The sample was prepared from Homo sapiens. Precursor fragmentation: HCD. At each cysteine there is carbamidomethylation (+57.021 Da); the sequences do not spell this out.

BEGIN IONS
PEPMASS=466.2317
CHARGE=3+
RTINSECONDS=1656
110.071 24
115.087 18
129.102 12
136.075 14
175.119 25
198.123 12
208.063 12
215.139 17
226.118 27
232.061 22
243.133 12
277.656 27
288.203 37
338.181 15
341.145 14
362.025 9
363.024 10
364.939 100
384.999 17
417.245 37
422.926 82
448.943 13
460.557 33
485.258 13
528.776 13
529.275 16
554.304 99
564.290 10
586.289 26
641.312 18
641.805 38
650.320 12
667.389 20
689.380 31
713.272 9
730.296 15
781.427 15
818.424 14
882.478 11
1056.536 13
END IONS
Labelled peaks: y(1) = 175.119; y(2) = 288.203; y(3) = 417.245; y(4) = 554.304; y(4)(2+) = 277.656; y(5) = 667.389; y(6) = 781.427; y(7) = 882.478; y(8)(2+) = 485.258; y(9) = 1056.536; y(9)(2+) = 528.776; y(10)(2+) = 586.289; y(11)(2+) = 650.320; b(2) = 226.118; b(3) = 341.145; b(7) = 730.296; y(11)-H2O(2+) = 641.312; y(11)-NH3(2+) = 641.805; b(7)-NH3 = 713.272; a(2) = 198.123; p-NH3(3+) = 460.557; internal-EL-CO = 215.139; internal-EL = 243.133; Imm-H = 110.071; y(9)(2+) isotope = 529.275
Match: PQDSSTNIHELR (confidence 0.99)
Modified residues: none
Elemental formula: C57H93N19O22
Precursor error: -0.7 ppm
Explained intensity: 61%
Backbone bonds with an ion: 11 of 11
Organism: Homo sapiens